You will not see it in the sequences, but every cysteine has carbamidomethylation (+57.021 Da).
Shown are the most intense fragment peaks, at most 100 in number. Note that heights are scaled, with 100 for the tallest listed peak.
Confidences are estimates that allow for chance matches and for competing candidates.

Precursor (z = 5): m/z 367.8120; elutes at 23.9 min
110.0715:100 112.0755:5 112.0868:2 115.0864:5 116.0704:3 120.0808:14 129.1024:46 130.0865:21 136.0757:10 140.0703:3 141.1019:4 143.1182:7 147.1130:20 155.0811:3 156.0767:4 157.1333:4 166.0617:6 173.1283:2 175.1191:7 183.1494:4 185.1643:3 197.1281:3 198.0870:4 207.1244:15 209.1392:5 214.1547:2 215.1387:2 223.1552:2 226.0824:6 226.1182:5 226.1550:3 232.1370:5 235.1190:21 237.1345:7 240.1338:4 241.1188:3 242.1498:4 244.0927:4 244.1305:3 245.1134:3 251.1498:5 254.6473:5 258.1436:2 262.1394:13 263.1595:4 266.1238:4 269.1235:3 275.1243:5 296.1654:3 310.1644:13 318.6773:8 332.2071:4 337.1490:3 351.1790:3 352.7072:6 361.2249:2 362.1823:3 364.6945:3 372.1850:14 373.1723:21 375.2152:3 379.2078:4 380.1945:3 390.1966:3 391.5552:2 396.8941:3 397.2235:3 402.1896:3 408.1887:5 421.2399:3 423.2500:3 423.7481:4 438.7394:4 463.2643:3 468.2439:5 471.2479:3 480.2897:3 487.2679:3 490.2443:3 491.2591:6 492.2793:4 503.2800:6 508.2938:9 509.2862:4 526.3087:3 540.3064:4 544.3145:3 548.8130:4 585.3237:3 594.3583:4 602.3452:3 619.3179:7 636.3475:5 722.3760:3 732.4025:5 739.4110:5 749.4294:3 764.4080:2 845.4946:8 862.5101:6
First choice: KELHQLLPHHVLQDK
Reliability: very high, 99%
Mods: none
Formula: C83H135N25O22
Precursor mass error: +1.2 ppm
Precursor neutral mass: 1834.024 Da
Peaks accounted for: 147.11 = y1+ | 262.14 = y2+ | 390.20 = y3+ | 503.28 = y4+ | 602.35 = y5+ | 739.41 = y6+ | 438.74 = y7++ | 487.27 = y8++ | 258.14 = b2+ | 508.29 = b4+ | 254.65 = b4++ | 636.35 = b5+ | 318.68 = b5++ | 749.43 = b6+ | 375.22 = b6++ | 862.51 = b7+ | 480.29 = b8++ | 548.81 = b9++ | 129.10 = y1-H2O+ | 130.09 = y1-NH3+ | 244.13 = y2-H2O+ | 245.11 = y2-NH3+ | 372.19 = y3-H2O+ | 373.17 = y3-NH3+ | 585.32 = y5-NH3+ | 722.38 = y6-NH3+ | 240.13 = b2-H2O+ | 241.12 = b2-NH3+ | 491.26 = b4-NH3+ | 619.32 = b5-NH3+ | 310.16 = b5-NH3++ | 732.40 = b6-NH3+ | 845.49 = b7-NH3+ | 423.25 = b7-NH3++ | 540.31 = b9-NH3++ | 207.12 = int PH-CO | 209.14 = int HV-CO | 214.15 = int QL-CO | 223.16 = int LH-CO | 235.12 = int PH | 237.13 = int HV | 242.15 = int QL | 244.09 = int QD | 251.15 = int LH | 266.12 = int HQ | 275.12 = int HH | 362.18 = int ELH-H2O | 379.21 = int LHQ | 380.19 = int ELH | 471.25 = int PHHV | 110.07 = immonium H | 423.75 = b7-NH3++ iso1

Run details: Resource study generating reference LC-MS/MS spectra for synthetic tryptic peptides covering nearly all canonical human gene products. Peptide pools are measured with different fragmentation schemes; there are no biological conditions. Sample conditions: run type: standard. Ions fragmented via HCD. Origin: chemical peptide synthesis.